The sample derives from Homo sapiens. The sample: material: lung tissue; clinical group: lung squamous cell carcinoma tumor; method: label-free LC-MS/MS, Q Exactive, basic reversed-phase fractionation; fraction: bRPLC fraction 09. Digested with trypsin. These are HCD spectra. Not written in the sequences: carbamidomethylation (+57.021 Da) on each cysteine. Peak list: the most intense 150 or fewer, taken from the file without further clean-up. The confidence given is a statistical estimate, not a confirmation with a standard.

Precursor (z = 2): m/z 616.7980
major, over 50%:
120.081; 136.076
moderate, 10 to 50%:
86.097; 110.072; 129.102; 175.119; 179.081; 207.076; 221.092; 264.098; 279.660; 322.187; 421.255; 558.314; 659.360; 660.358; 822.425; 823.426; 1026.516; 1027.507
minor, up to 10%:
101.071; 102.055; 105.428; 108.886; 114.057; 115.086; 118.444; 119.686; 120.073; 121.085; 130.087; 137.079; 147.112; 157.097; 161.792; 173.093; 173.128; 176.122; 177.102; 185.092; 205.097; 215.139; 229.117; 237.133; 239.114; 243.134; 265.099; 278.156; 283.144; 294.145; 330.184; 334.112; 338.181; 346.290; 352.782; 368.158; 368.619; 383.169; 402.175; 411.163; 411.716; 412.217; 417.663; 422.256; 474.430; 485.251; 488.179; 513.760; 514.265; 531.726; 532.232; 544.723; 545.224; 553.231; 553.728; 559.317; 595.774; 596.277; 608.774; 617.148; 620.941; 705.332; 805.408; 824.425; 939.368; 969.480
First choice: [Carbamyl]-YGFYTHVFR, probability 0.99
Chemical formula: C60H77N15O14
Calculated monoisotopic mass: 1231.5774 Da
Precursor mass error: +3.2 ppm
Intensity explained: 74%
Bonds covered: 8 of 8
Source protein: Prothrombin (F2, P00734)
Organism: Homo sapiens
Observed mass: 1231.581 Da
Residues the ladder does not order: none
Assignments: y1 = 175.119, y2 = 322.187, y3 = 421.255, y4 = 558.314, y4++ = 279.660, y5 = 659.360, y5++ = 330.184, y6 = 822.425, y6++ = 411.716, y7++ = 485.251, y8 = 1026.516, y8++ = 513.760, b1 = 207.076, b2 = 264.098, b3 = 411.163, a1 = 179.081, a3 = 383.169, GF-CO internal = 177.102, GF internal = 205.097, HV internal = 237.133, TH internal = 239.114, THV internal = 338.181, GFY internal = 368.158, YTH internal = 402.175, immonium H = 110.072, immonium F = 120.081, immonium Y = 136.076, immonium F isotope = 121.085, immonium Y isotope = 137.079, y1 isotope = 176.122, b2 isotope = 265.099, y6++ isotope = 412.217, y3 isotope = 422.256, y8++ isotope = 514.265, y4 isotope = 559.317, y5 isotope = 660.358, y6 isotope = 823.426, y6 2nd isotope = 824.425